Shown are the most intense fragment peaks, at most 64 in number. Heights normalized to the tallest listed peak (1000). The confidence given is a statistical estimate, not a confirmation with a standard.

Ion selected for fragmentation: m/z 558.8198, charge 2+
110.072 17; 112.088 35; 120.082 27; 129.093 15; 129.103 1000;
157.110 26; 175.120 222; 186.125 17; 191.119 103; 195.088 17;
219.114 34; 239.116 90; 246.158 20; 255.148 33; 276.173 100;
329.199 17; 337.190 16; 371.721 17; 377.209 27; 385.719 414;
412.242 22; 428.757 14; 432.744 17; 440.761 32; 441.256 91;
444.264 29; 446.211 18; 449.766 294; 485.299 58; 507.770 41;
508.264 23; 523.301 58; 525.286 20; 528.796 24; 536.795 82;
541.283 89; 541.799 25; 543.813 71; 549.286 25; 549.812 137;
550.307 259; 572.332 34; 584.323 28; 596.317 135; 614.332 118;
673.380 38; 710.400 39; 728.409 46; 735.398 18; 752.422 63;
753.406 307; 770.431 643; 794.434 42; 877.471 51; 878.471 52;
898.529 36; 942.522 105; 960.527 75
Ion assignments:
y1 +R 175.120
y4 +PGR 485.299
y5 +S 572.332
y6 +T 673.380
y6²⁺ 337.190
y7 +P 770.431
y7²⁺ 385.719
y8 +K 898.529
y8²⁺ 449.766
y9²⁺ +F 523.301
b2 +AF 219.114
b4 +KP 444.264
b9 942.522
y1-H2O 157.110
y7-H2O 752.422
y7-NH3 753.406
y7-NH3²⁺ 377.209
y8-H2O²⁺ 440.761
y8-NH3²⁺ 441.256
b3-H2O 329.199
b6-H2O 614.332
a2 191.119
prec-H2O²⁺ 549.812
prec-NH3²⁺ 550.307
internal FK 276.173
internal PTSPGR 596.317
imm(R-NH3) 112.088
imm(F) 120.082
Candidate peptides:
  AFKPTSPGRR (99%)
Mods: none | Formula: C49H81N17O13 | Share of listed intensity explained: 63% | Backbone bonds with an ion: 7 of 9 | Species: Acididesulfobacillus acetoxydans | Neutral mass: 1115.625 Da | Order not shown by the fragments: P7-R9

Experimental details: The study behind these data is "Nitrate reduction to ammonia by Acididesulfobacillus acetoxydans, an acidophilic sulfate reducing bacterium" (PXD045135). Species of origin: Acididesulfobacillus acetoxydans. Conditions of this sample: strain: DSM 29876; material: cells; medium: anoxic basal medium with glycerol and yeast extract; time: mid-exponential phase; treatment: nitrate as electron acceptor (20 mM nitrate). Protein cleavage by trypsin. Spectra were recorded on Orbitrap Exploris 480 using HCD fragmentation.